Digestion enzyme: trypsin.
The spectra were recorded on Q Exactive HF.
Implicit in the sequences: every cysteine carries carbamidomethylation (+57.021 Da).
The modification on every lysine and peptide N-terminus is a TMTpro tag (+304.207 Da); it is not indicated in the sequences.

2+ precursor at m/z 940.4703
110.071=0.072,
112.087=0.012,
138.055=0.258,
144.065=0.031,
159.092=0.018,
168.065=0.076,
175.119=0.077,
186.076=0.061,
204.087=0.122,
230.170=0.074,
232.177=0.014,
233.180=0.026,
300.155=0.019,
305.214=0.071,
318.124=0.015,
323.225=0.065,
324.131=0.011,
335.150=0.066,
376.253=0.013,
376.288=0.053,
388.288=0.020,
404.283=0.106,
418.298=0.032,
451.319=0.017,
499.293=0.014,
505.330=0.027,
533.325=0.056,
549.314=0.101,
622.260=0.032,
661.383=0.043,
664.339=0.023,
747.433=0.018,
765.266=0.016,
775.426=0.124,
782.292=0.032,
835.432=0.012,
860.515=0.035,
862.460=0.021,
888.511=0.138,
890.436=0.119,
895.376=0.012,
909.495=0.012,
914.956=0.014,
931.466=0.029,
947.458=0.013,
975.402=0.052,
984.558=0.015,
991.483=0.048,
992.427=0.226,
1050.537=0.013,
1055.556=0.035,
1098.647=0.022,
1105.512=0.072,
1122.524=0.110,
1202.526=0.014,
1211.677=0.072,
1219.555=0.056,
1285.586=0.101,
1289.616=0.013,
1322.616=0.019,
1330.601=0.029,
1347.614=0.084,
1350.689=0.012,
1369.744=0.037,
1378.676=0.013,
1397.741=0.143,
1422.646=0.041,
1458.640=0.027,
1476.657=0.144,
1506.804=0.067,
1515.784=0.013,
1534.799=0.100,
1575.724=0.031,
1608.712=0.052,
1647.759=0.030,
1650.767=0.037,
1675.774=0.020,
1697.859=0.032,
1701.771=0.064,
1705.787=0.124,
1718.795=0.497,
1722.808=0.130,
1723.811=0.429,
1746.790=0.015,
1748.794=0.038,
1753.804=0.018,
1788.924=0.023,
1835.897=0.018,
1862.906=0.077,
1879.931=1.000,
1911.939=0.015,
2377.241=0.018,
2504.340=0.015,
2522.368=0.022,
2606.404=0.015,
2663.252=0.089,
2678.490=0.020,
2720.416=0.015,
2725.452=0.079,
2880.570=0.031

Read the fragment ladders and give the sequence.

Precursor: m/z 940.4703; charge: 2+; neutral mass: 1878.926 Da.

The y series is read from the C-terminus and starts from water plus a proton (19.018):
y1 175.119: +156.101 = R
y2 335.150: +160.031 = C(+57.02)
y? 622.260: +287.110 = a gap (could be T + W, in either order)
y? 782.292: +160.032 = C(+57.02)
y? 895.376: +113.084 = L/I
y? 992.427: +97.051 = P
y? 1105.512: +113.085 = L/I
y? 1219.555: +114.043 = N
y? 1347.614: +128.059 = Q
y? 1476.657: +129.043 = E
Gap between the last y ion and the whole peptide (MH+): 403.28 = V with the terminal +304.21

The b series goes from the N-terminus, and its starting value is a proton (1.007):
b1 404.283: +403.276 = V with the terminal +304.21
b2 533.325: +129.042 = E
b3 661.383: +128.058 = Q
b4 775.426: +114.043 = N
b5 888.511: +113.085 = L/I
b7 1098.647: +210.136 = a gap (could be L/I + P, in either order)

These steps get as far as VEQNLPLC[287.110 Da]CR, leaving the gaps open. Leu and Ile weigh the same, so both are written L.

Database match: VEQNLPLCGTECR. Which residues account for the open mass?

The gap of 287.110 is GTE, calculated 287.112.
Calculated mass 1878.925 Da; observed 1878.926 Da.

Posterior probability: 99%
Annotation:
175.119  y1 +R
335.150  y2 +C
622.260  y5 +GTE
782.292  y6 +C
895.376  y7 +L
992.427  y8 +P
1105.512  y9 +L
1219.555  y10 +N
1347.614  y11 +Q
1476.657  y12 +E
404.283  b1 +V
533.325  b2 +E
661.383  b3 +Q
775.426  b4 +N
888.511  b5 +L
1098.647  b7 +PL
318.124  y2-NH3
765.266  y6-NH3
975.402  y8-NH3
1202.526  y10-NH3
1458.640  y12-H2O
376.288  a1
505.330  a2
747.433  a4
860.515  a5
931.466  parent-H2O++
1879.931  parent
112.087  imm. R-NH3
305.214  cleaved tag